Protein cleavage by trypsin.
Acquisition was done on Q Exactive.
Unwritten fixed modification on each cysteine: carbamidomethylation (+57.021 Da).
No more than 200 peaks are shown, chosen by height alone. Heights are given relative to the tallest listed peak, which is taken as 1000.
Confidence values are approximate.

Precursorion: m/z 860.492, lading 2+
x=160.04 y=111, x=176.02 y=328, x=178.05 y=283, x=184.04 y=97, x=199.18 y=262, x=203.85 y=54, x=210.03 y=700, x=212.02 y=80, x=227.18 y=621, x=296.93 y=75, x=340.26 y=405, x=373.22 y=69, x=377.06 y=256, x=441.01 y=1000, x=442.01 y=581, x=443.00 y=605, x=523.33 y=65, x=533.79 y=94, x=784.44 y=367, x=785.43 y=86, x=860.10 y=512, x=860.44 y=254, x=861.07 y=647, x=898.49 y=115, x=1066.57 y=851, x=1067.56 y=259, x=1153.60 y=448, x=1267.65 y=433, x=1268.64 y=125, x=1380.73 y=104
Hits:
1) LLILNSPANPTGGVTPR [99%]
Modified residues: none
Molecular formula: C76H130N22O23
Order taken from the database: P7-A8, P10-V14, T15-R17
Matched peaks:
  373.22 y(3)
  784.44 y(8)
  898.49 y(9)
  1066.57 y(11)
  533.79 y(11) 2+
  1153.60 y(12)
  1267.65 y(13)
  1380.73 y(14)
  227.18 b(2)
  340.26 b(3)
  199.18 a(2)
  785.43 y(8) iso1